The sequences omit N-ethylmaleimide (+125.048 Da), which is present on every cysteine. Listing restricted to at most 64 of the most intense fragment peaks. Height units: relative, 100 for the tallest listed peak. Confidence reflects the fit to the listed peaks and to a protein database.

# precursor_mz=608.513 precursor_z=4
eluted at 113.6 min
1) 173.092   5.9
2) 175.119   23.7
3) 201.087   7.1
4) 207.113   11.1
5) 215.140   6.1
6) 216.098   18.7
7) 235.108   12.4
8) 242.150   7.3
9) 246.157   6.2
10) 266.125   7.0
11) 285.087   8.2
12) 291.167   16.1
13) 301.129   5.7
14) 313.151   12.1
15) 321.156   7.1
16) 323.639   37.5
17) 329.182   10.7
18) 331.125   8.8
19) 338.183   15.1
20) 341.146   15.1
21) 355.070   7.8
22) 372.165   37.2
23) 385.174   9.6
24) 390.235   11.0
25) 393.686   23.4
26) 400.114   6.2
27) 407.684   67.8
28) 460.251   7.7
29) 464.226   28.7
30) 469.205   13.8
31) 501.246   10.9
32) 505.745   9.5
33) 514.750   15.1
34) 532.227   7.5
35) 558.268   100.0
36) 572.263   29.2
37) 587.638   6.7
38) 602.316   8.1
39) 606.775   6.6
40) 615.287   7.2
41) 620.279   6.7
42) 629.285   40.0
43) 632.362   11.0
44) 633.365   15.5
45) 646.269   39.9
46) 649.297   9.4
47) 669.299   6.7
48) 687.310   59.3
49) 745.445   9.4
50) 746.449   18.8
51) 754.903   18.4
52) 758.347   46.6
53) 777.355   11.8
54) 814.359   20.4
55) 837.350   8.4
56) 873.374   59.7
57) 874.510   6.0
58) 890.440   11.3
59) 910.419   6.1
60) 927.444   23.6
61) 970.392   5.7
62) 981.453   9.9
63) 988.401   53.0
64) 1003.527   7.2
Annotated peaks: 558.268 (y4), 407.684 (b7 2+), 873.374 (y7), 687.310 (y5), 988.401 (y8), 758.347 (y6), 629.285 (b11 2+), 646.269 (b5), 323.639 (b5 2+), 372.165 (b6 2+), 572.263 (b10 2+), 464.226 (b8 2+), 175.119 (y1), 927.444 (b8), 814.359 (b7), 514.750 (b9 2+), 341.146 (ENP internal), 338.183 (y2), 501.246 (y3), 385.174 (b3-H2O), 505.745 (b9-H2O 2+), 331.125 (TDN internal), 837.350 (b14 2+), 532.227 (b4), 201.087 (AE internal), 321.156 (y2-NH3), 266.125 (b2), 620.279 (b11-H2O 2+), 669.299 (y5-H2O), 910.419 (b8-NH3), 215.140 (LT internal), 173.092 (AE-CO internal), 301.129 (NW internal), 970.392 (y8-H2O)
Putative IDs: {"HQHENPALTDNWDDAEGYYR": "99%"}
PTMs: none | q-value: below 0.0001 | Protein: Serine/threonine-protein kinase PRP4 homolog (Prp4k, X2JAG8) | Organism: Drosophila melanogaster | Measured neutral mass: 2430.023 Da

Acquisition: Organism(s): Drosophila melanogaster. Sample conditions: strain: S2R+; material: cells; genotype: control knockdown (lacZ dsRNA). Proteolysis: trypsin. Which instrument and fragmentation? Q Exactive Plus and HCD.